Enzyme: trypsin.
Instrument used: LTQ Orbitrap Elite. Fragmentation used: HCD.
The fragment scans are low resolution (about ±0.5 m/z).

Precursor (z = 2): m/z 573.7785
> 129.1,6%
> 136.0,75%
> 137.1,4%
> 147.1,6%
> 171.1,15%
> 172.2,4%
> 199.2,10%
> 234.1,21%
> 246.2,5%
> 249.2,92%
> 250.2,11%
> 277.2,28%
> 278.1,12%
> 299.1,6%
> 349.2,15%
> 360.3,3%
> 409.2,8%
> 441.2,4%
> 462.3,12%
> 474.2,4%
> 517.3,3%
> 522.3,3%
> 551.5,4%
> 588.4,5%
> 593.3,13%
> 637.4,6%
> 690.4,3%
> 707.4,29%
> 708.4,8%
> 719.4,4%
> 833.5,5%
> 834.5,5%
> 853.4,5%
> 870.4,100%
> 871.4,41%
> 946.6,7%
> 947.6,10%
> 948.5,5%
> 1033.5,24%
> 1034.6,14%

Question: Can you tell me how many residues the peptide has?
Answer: A total of 9 residues.

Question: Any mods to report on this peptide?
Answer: The answer is no.

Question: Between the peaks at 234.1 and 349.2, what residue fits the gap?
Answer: The spacing comes out at 115.1. That corresponds to aspartate (D), residue mass 115.0.

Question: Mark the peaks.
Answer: 129.1 y1-H2O, 136.0 imm. Y, 147.1 y1, 234.1 y2, 249.2 a2, 277.2 b2, 349.2 y3, 462.3 y4, 517.3 y8²⁺, 593.3 y5, 690.4 y6-NH3, 707.4 y6, 708.4 y6 M+1, 853.4 y7-NH3, 870.4 y7, 871.4 y7 M+1, 1033.5 y8, 1034.6 y8 M+1

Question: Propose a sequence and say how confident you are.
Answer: LYYNMLDSK
Certainty: very high, 99%

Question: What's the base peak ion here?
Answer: The ion at m/z 870.4 is y7, corresponding to the last 7 residues (YNMLDSK), charge 1+.

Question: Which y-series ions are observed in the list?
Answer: y1, y2, y3, y4, y5, y6, y7 and y8.

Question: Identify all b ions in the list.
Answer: b2.